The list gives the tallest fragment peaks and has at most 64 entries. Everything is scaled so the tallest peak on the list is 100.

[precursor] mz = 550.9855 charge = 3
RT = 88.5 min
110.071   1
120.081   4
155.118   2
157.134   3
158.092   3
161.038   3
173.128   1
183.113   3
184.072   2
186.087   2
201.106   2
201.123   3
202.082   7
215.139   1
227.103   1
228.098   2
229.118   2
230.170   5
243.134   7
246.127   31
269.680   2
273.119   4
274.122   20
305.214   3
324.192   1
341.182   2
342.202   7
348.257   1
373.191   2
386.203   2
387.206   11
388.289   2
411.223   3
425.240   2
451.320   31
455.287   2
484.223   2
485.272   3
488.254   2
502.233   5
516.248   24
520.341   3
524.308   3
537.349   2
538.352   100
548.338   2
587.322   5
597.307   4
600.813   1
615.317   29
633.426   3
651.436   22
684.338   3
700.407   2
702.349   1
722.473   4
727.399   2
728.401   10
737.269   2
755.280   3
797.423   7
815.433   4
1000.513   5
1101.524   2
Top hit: C[+57.0215]IIEVLSNALSK[+304.2071] (0.99)
Precursor error: -0.0 ppm | Explained intensity: 85% | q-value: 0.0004 | Source protein: Secretogranin-1 (Chgb, O35314) | Organism: Rattus norvegicus
Ions assigned:
538.35  y2
246.13  a2
451.32  y1
615.32  b5
516.25  b4
651.44  y3
274.12  b2
387.21  b3
728.40  b6
342.20  internal-IEV
797.42  b7-H2O
202.08  internal-SN
243.13  internal-IE
587.32  a5
1000.51  b9
722.47  y4
815.43  b7
273.12  internal-SNA
597.31  b5-H2O
183.11  internal-LS-H2O
520.34  y2-H2O
305.21  whole tag
158.09  internal-NA-CO
201.12  internal-LS
633.43  y3-H2O
455.29  internal-IIEV
488.25  a4
269.68  y2^2+
184.07  internal-SN-H2O
386.20  internal-LSNA
229.12  internal-EV
186.09  internal-NA
700.41  a6
173.13  internal-LS-CO
324.19  internal-IEV-H2O
215.14  internal-IE-CO

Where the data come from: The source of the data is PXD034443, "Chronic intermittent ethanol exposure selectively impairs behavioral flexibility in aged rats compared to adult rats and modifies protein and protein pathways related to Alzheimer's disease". The sample derives from Rattus norvegicus. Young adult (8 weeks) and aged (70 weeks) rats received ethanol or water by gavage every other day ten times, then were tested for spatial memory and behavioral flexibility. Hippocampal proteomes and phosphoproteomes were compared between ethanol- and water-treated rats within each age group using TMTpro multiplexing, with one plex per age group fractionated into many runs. Sample conditions: material: hippocampus; time: young adult (8 weeks old at start); tmt mix: ethanol gavage and water gavage rats; fraction: 16. The protein sample was treated with trypsin for digestion. Source instrument: Q Exactive HF.